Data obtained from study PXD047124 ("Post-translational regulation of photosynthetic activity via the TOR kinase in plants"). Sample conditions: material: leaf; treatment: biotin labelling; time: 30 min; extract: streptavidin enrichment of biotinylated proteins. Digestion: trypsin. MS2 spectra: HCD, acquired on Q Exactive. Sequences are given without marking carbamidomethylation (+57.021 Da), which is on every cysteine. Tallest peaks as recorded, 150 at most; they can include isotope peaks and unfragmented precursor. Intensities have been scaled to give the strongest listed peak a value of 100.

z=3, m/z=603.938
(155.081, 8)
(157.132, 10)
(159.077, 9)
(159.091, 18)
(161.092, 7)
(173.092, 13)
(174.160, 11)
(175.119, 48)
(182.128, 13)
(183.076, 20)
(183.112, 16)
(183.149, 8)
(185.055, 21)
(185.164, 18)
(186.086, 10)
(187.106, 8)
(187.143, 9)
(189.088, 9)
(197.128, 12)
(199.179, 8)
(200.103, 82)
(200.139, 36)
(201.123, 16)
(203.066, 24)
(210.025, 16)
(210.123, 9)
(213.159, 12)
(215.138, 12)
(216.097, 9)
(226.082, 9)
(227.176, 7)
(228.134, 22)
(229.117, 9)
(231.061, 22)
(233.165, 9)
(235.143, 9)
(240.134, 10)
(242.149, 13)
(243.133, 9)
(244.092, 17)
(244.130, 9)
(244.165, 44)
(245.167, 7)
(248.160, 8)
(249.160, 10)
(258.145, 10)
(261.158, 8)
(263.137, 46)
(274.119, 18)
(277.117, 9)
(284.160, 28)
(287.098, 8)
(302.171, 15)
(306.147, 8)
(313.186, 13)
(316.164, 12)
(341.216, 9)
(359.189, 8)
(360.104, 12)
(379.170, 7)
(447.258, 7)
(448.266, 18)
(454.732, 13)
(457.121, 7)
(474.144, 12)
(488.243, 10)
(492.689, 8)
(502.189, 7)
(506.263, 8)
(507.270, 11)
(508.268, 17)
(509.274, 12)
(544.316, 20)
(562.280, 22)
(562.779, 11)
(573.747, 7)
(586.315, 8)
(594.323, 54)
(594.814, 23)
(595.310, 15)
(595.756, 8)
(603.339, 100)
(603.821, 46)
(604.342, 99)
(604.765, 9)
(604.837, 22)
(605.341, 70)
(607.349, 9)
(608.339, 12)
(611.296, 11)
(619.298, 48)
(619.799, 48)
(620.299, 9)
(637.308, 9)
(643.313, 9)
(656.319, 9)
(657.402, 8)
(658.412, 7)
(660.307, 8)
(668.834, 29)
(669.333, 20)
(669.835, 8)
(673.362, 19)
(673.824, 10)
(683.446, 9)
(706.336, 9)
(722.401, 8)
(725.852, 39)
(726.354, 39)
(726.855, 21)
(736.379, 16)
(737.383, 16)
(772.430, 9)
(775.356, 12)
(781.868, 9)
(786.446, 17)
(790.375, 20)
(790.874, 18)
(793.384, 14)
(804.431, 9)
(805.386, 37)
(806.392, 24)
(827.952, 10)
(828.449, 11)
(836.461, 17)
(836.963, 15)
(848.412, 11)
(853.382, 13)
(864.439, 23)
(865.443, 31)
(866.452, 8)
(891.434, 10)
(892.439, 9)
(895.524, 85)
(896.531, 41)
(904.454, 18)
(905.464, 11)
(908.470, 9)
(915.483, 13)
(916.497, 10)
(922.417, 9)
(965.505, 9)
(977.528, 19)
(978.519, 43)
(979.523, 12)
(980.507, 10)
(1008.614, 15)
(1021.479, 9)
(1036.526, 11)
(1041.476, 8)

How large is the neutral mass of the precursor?
Neutral mass: 1808.792 Da; formula: (m/z − 1.00728) × 3.

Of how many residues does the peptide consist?
Peptide length = 14 residues.

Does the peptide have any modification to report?
Yes, as follows: oxidation on M11.

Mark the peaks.
y1 +R	175.12
y6^2+	454.73
y7 +Q	1036.53
y8^2+ +S	562.28
y9^2+ +N	619.30
y10^2+ +V	668.83
y11^2+ +N	725.85
y12^2+ +E	790.38
b2 +DD	231.06
b3 +E	360.10
b4 +N	474.14
y6-17	891.43
y12-17^2+	781.87
b4-17	457.12
a2	203.07
immonium W	159.09
y8^2+ iso1	562.78
y9^2+ iso1	619.80
y9^2+ iso2	620.30
y10^2+ iso1	669.33
y10^2+ iso2	669.84
y11^2+ iso1	726.35
y11^2+ iso2	726.86
y12^2+ iso1	790.87
y6-17 iso1	892.44

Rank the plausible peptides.
DDENVNSQPFM(+15.99)RWR
Certainty: confident, 99%

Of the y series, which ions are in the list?
y1, y6, y7, y8, y9, y10, y11 and y12.

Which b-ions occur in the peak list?
b2, b3 and b4.

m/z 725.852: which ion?
Peak at m/z 725.852, assigned y11^2+: the last 11 residues (NVNSQPFMRWR), charge 2+.

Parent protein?
Ribulose bisphosphate carboxylase large chain (rbcL, Q3C1J4, Nicotiana sylvestris), residues 202 to 215; number of other genes with the same peptide: 1.